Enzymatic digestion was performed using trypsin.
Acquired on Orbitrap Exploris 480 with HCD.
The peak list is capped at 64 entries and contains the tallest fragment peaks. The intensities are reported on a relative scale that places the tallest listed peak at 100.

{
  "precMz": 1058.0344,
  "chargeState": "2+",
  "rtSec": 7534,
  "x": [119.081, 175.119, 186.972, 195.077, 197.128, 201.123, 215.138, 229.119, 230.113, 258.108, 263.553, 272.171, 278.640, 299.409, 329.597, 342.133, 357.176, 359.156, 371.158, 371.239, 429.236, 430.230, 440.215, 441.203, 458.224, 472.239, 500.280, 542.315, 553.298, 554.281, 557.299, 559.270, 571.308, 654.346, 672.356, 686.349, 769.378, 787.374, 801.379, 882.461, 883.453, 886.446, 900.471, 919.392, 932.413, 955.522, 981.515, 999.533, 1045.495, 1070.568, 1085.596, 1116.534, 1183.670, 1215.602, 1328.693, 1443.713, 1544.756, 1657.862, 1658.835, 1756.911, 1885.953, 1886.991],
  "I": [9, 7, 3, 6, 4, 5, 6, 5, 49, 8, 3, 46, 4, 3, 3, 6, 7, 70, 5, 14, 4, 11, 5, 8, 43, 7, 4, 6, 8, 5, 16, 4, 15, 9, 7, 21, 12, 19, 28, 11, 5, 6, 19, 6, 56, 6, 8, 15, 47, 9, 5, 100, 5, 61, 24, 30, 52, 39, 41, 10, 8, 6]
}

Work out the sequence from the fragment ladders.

The neutral mass of the precursor (m/z 1058.0344, 2+) is 2114.054 Da.

Beginning at water plus a proton (19.018), read the y ions from the C-terminus:
y1 175.119: +156.101 = R
y2 272.171: +97.052 = P
y3 371.239: +99.068 = V
y4 500.280: +129.041 = E
y5 557.299: +57.019 = G
y6 686.349: +129.050 = E
y7 801.379: +115.030 = D
y8 932.413: +131.034 = M
y9 1045.495: +113.082 = L/I
y10 1116.534: +71.039 = A
y11 1215.602: +99.068 = V
y12 1328.693: +113.091 = L/I
y13 1443.713: +115.020 = D
y14 1544.756: +101.043 = T
y16 1756.911: +212.155 = a gap that fits L/I + V (order open)
y17 1885.953: +129.042 = E
MH+ - last y ion: 229.11 = a gap that fits Q + T (order open)

The b series goes from the N-terminus, and its starting value is a proton (1.007):
b2 230.113: +229.106 = a gap that fits Q + T (order open)
b3 359.156: +129.043 = E
b4 458.224: +99.068 = V
b5 571.308: +113.084 = L/I
b6 672.356: +101.048 = T
b8 900.471: +228.115 = a gap that fits D + L/I, or E + V (order open)
b9 999.533: +99.062 = V
b10 1070.568: +71.035 = A

Combined: <gap 229.106>EVLTDLVALMDEGEVPR. These steps give only the mass of each gap. Each L may be isoleucine.

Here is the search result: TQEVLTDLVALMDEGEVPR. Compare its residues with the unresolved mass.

TQ accounts for the 229.106 gap (calc. 229.106).
Whole peptide: calculated 2114.057 Da, measured 2114.054.

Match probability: 0.99
Fragment ions: 175.119 [y1], 197.128 [internal VP], 201.123 [internal EV-CO], 215.138 [internal LT], 229.119 [internal EV], 230.113 [b2], 258.108 [internal QE], 272.171 [y2], 342.133 [b3-NH3], 357.176 [internal QEV], 359.156 [b3], 371.239 [y3], 429.236 [internal VLTD], 430.230 [a4], 440.215 [b4-H2O], 458.224 [b4], 500.280 [y4], 553.298 [b5-H2O], 554.281 [b5-NH3], 557.299 [y5], 571.308 [b5], 654.346 [b6-H2O], 672.356 [b6], 686.349 [y6], 769.378 [b7-H2O], 801.379 [y7], 882.461 [b8-H2O], 900.471 [b8], 932.413 [y8], 981.515 [b9-H2O], 999.533 [b9], 1045.495 [y9], 1070.568 [b10], 1116.534 [y10], 1215.602 [y11], 1328.693 [y12], 1443.713 [y13], 1544.756 [y14], 1756.911 [y16], 1885.953 [y17]